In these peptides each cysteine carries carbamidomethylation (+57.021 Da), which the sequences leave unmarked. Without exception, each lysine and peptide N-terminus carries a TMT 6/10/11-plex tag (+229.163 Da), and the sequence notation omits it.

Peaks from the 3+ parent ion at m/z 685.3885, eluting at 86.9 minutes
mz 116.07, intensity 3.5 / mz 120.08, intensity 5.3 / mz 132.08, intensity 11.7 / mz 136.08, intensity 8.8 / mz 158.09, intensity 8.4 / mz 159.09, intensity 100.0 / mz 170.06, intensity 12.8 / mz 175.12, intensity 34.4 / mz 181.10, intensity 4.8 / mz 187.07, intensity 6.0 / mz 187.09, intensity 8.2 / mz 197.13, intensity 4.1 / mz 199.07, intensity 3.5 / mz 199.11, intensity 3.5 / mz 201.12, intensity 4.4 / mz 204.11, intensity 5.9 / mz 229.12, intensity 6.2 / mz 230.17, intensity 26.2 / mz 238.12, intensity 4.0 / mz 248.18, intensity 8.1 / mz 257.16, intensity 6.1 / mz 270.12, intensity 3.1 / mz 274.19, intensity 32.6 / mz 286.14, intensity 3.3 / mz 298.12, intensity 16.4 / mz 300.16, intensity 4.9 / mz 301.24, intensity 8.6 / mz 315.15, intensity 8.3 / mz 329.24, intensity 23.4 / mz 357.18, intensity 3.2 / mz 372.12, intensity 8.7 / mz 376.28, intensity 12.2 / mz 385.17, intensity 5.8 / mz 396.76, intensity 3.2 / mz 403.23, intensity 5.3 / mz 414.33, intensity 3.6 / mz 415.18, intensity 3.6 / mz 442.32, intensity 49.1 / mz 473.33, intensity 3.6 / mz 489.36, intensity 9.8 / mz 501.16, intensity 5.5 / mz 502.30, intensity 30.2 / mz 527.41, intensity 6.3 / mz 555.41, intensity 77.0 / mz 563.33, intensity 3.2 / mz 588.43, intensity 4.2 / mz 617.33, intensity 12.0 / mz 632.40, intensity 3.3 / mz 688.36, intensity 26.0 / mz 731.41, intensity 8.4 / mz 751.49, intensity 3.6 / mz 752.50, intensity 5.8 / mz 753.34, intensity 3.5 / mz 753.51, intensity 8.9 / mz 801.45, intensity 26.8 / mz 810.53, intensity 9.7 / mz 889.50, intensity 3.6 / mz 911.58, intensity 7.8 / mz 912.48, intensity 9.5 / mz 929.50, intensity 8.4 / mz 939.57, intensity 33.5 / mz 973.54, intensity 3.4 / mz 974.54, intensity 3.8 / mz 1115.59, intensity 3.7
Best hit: VLLPTGEWQLADVEVR, 99%
Modified residues: only the fixed ones | Chemical formula: C91[13C]4H153N22[15N]O27 | Calculated mass: 2053.1411 Da | Error: +1.3 ppm | Matched intensity: 77% | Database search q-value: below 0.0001 | Stretches of unproven order: P4-T5
Fragment assignments: Imm-W = 159.09 | b3 = 555.41 | b2 = 442.32 | y1 = 175.12 | b7 = 939.57 | y2 = 274.19 | y4 = 502.30 | y7 = 801.45 | intact tag = 230.17 | y6 = 688.36 | b1 = 329.24 | y5 = 617.33 | b6 = 810.53 | y8-NH3 = 912.48 | b5 = 753.51 | a1 = 301.24 | y1-NH3 = 158.09 | y8 = 929.50 | internal-WQ = 315.15 | a7 = 911.58 | a3 = 527.41 | internal-VE = 229.12 | y2-NH3 = 257.16 | internal-GE = 187.07 | internal-PTGE = 385.17 | y3 = 403.23 | internal-LAD = 300.16 | internal-PT-H2O = 181.10 | internal-VE-CO = 201.12 | y9 = 1115.59 | a2 = 414.33 | internal-ADVE = 415.18 | internal-PT = 199.11 | internal-ADV = 286.14

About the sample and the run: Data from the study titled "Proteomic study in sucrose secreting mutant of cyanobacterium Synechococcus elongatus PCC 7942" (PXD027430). This one is from Synechococcus elongatus PCC 7942 = FACHB-805. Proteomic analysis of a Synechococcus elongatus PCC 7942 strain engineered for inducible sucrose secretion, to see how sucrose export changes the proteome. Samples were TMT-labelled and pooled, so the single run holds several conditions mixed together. Protein cleavage by trypsin. The experiment used Q Exactive HF as its mass spectrometer.